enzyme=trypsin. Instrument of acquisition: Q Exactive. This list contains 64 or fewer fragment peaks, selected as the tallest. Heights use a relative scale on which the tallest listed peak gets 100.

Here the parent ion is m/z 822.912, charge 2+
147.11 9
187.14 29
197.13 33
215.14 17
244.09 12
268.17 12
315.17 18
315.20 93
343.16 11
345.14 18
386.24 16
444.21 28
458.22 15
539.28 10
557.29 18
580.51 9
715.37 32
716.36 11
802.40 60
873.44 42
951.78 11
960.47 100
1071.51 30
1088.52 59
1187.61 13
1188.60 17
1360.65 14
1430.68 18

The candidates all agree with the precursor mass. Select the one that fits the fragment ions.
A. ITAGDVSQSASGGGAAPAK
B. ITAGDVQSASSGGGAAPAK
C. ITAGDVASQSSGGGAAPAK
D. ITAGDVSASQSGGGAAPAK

The answer is B.

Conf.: 99%
Assigned peaks: 960.47 (y12), 315.20 (y3), 802.40 (y10), 1088.52 (y13), 873.44 (y11), 197.13 (b2-18), 715.37 (y9), 1071.51 (y13-17), 187.14 (a2), 557.29 (b6), 345.14 (internal-TAGD), 1430.68 (y17), 215.14 (b2), 386.24 (y4), 458.22 (b5), 1187.61 (y14), 268.17 (b3-18), 244.09 (internal-AGD), 343.16 (internal-DVQ), 539.28 (b6-18), 147.11 (y1)